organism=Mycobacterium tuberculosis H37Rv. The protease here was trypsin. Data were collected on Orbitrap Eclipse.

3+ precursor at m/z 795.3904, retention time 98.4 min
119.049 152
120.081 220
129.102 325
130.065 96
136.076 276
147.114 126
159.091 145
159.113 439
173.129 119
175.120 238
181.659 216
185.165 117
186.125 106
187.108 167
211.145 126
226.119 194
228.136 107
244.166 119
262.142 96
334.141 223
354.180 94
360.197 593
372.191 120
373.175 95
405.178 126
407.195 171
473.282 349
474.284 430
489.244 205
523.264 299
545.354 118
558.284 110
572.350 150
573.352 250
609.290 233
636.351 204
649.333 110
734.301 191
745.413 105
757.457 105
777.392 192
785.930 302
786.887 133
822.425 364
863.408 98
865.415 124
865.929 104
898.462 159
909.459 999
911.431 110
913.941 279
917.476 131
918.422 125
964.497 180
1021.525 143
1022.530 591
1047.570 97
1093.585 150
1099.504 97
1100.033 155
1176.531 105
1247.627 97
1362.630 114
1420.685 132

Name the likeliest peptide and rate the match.
#1 SVEGGKPPPDPDDAISWLYGGAR 99%

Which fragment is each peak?
136.08: Y immonium
159.09: W immonium
159.11: a2
175.12: y1
186.13: internal-GK
187.11: b2
360.20: y4
372.19: internal-EGGK
373.18: b4
407.20: internal-PPPD
523.26: y5
558.28: b6
636.35: y6
822.43: y7
865.42: y16++
909.46: y8
913.94: y17++
1022.53: y9
1093.59: y10
1176.53: b12
1362.63: b14
1420.69: y13

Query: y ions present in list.
y1, y4, y5, y6, y7, y8, y9, y10, y13, y16 and y17.

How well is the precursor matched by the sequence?
The theoretical value, m/z 795.3888, yields a relative error of +2.1 ppm.